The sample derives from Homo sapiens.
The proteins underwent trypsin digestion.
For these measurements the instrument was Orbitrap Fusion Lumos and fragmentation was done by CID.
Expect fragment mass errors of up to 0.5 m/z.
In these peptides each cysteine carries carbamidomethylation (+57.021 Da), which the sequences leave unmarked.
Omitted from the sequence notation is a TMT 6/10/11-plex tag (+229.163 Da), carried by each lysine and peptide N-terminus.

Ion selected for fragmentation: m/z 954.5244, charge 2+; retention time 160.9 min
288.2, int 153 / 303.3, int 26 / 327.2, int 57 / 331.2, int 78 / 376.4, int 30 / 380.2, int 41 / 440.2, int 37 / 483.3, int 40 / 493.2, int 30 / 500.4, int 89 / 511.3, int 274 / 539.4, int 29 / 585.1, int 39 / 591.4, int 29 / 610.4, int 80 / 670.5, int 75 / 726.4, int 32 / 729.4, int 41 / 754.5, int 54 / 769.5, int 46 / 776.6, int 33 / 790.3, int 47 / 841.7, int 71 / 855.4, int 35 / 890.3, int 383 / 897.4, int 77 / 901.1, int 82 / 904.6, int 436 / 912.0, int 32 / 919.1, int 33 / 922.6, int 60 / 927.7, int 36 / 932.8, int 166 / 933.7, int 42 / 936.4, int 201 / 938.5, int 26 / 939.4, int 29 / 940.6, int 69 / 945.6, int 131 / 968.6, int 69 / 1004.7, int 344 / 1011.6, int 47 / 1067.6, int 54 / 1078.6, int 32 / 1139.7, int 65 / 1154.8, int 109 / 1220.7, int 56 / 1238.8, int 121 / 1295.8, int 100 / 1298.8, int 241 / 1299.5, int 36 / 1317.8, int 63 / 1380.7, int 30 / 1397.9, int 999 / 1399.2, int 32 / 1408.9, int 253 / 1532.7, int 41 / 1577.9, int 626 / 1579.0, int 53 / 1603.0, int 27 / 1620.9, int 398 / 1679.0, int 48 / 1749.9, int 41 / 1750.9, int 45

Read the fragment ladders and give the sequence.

Precursor neutral mass is 1907.034 Da (m/z 954.5244, charge state 2+).

y ladder from the C-terminus, baseline water + proton = 19.018:
y2 288.2: +269.2 = a gap (could be L/I + R, in either order)
y4 500.4: +212.2 = a gap (could be D + P, or L/I + V, in either order)
y6 670.5: +170.1 = a gap (could be A + V, or G + L/I, in either order)
y7 769.5: +99.0 = V
y9 968.6: +199.1 = a gap (could be A + Q, in either order)
y10 1067.6: +99.0 = V
y11 1154.8: +87.2 = S
y12 1317.8: +163.0 = Y
y14 1577.9: +260.1 = a gap (could be E + M, or F + L/I, or L/I + M(+15.99), or P + Y, in either order)
Whole peptide (MH+) minus the last y ion: 330.1 = T with the terminal +229.16

Take a proton (1.007) as the start and read the b series from the N-terminus:
b1 331.2: +330.2 = T with the terminal +229.16
b3 591.4: +260.2 = a gap (could be E + M, or F + L/I, or L/I + M(+15.99), or P + Y, in either order)
b4 754.5: +163.1 = Y
b? 940.6: +186.1 = a gap (could be W, or A + D, or E + G, or S + V, in either order)
b? 1011.6: +71.0 = A
b? 1139.7: +128.1 = Q
b? 1238.8: +99.1 = V
b? 1295.8: +57.0 = G
b? 1408.9: +113.1 = L/I
b? 1620.9: +212.0 = a gap (could be D + P, or L/I + V, in either order)
Step from the last b ion to MH+ less water: 269.1 = a gap (could be L/I + R, in either order)

Sequence with mass gaps: T<gap 260.2>YSVAQVGL<gap 212.0><gap 269.2>. Any L could be I.

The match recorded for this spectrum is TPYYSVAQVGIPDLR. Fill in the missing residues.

The gap of 260.2 is PY, calculated 260.116.
The gap of 212.0 is PD, calculated 212.080.
The gap of 269.2 is LR, calculated 269.185.
Total: 1907.036 Da calculated, 1907.034 Da from the precursor.

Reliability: 99%
Peak annotations:
y2 288.2
a1 303.3
b1 331.2
y4-17 483.3
y4 500.4
b3 591.4
y6 670.5
b4 754.5
y7 769.5
b6-18 922.6
b6 940.6
parent-18^2 945.6
y9 968.6
b7 1011.6
y10 1067.6
b8 1139.7
y11 1154.8
b9-18 1220.7
b9 1238.8
b10 1295.8
y12 1317.8
b11 1408.9
y14 1577.9
y14 iso1 1579.0
b13-18 1603.0
b13 1620.9